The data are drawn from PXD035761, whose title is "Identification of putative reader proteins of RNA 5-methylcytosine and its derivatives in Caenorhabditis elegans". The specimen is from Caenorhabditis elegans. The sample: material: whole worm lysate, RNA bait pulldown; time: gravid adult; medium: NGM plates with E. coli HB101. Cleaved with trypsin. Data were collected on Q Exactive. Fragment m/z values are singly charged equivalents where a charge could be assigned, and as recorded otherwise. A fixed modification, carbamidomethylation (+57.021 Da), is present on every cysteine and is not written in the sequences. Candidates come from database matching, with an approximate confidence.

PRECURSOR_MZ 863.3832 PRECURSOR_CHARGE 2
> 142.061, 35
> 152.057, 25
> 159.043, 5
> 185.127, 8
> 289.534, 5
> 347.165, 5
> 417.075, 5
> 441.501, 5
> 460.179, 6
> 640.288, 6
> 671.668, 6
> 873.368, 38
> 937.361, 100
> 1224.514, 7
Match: IAETSSSLPSSGM(ox)DGDR - 90%
PTMs: oxidation on M13
Monoisotopic mass: 1724.7523 Da
Precursor mass error: -0.3 ppm
Cleavages seen: 4 of 16
From protein: K Homology domain-containing protein (imph-1, K8FE02)
Location: 686-702
Species: Caenorhabditis elegans
Residues the ladder does not order: I1-A2, E3-S5, S6-L8, P9-D14, G15-R17
Interpreted peaks:
ion	m/z
b2	185.127
y3	347.165
y9-H2O^2+	460.179
y9-CH4SO	873.368
y9	937.361
y12	1224.514